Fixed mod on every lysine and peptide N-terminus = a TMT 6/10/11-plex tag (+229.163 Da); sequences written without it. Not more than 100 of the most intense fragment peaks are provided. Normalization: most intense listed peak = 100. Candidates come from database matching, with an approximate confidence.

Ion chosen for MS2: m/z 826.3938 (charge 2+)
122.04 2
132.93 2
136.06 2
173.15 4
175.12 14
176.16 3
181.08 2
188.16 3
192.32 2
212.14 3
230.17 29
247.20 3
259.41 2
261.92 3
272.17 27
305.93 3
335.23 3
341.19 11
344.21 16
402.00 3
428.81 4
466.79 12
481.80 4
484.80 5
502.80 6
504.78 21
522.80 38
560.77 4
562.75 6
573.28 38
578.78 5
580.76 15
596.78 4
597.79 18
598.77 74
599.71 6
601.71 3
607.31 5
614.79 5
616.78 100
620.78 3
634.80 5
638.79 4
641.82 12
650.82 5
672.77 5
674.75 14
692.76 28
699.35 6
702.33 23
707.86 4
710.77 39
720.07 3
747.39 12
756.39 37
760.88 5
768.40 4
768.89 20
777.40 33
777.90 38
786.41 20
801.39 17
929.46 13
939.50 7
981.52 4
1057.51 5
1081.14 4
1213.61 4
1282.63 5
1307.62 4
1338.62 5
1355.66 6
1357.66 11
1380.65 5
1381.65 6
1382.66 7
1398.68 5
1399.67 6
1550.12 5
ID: NGGDEVQQRS(ph)PR
Confidence: high, 99%
Competing matches: n/a
Monoisotopic mass: 1650.7678 Da | Error: +3.2 ppm | Matched intensity: 31% | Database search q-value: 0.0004
Assigned peaks: y1 175.12, whole tag 230.17, y2 272.17, y3-98 341.19, b1 344.21, b4 573.28, b9^2+ 607.31, b10-98^2+ 641.82, b5 702.33, parent-98^2+ 777.40, parent-98^2+ isotope 777.90, b6 801.39, b7 929.46, y8-98 981.52, b8 1057.51, b9 1213.61, b10-98 1282.63

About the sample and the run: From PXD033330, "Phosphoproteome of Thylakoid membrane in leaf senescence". Derived from Arabidopsis thaliana. Conditions of this sample: material: leaf thylakoid membrane; extract: phosphopeptides (Fe3+-NTA IMAC enrichment); fraction: 03. Peptides were generated by digestion with trypsin. The peptides were measured on Q Exactive.